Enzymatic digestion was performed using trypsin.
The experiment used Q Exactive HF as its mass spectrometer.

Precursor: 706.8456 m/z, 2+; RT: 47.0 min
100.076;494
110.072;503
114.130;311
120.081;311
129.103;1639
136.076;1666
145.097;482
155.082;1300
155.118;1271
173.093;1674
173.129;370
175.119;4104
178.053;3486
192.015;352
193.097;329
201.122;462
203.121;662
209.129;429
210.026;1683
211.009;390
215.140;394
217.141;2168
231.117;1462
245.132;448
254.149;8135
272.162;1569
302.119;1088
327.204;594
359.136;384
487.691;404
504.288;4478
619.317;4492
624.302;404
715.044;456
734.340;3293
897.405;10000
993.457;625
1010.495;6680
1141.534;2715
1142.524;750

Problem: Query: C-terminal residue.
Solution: R = arginine.

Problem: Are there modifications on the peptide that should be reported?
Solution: No.

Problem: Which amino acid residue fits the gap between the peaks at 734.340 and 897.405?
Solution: A residue mass of 163.063, that of tyrosine (Y), matches the observed gap of 163.065.

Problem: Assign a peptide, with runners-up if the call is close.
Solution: ATVMLYDDSNKR, probability 99%

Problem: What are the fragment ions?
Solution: y7 = 897.405 | b3-H2O = 254.149 | y8 = 1010.495 | y5 = 619.317 | y4 = 504.288 | y1 = 175.119 | y6 = 734.340 | y9 = 1141.534 | b2 = 173.093 | immonium Y = 136.076 | b3 = 272.162 | VM internal = 231.117 | b2-H2O = 155.082 | VM-CO internal = 203.121 | y8-NH3 = 993.457 | a2 = 145.097 | TV internal = 201.122 | ML internal = 245.132 | TV-CO internal = 173.129

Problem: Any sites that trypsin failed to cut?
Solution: The missed-cleavage count is 1, with no cut after K11.

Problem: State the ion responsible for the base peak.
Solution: That's y7 at m/z 897.405, in other words the last 7 residues (YDDSNKR), charge 1+.

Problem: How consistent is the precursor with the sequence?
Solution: Since the calculated m/z is 706.8456, the error works out to +0.1 ppm.